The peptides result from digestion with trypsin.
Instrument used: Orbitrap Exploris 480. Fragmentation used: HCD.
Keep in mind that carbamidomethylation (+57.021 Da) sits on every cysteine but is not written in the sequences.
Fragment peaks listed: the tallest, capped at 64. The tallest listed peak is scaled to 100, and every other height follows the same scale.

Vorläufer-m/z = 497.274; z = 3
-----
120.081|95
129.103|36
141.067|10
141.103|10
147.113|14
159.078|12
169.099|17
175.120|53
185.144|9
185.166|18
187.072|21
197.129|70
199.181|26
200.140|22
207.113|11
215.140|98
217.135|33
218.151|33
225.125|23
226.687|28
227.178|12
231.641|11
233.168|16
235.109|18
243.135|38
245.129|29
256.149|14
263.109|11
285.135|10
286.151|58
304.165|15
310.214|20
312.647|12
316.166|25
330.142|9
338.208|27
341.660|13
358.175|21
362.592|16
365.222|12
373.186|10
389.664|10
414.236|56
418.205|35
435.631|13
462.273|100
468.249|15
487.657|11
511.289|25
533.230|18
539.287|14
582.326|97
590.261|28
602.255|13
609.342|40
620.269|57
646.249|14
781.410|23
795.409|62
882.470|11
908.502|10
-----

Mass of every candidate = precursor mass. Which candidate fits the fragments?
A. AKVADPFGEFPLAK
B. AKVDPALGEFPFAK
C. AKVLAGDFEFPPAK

B

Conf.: almost certain
Ions assigned: 462.273: y4; 582.326: b6; 120.081: F immonium; 795.409: y7; 414.236: b4; 609.342: y5; 129.103: y1-H2O; 218.151: y2; 511.289: b5; 316.166: internal PFA; 200.140: b2; 468.249: internal PALGE; 147.113: y1; 256.149: b5²⁺; 365.222: y3; 231.641: y4²⁺; 141.103: b3-H2O²⁺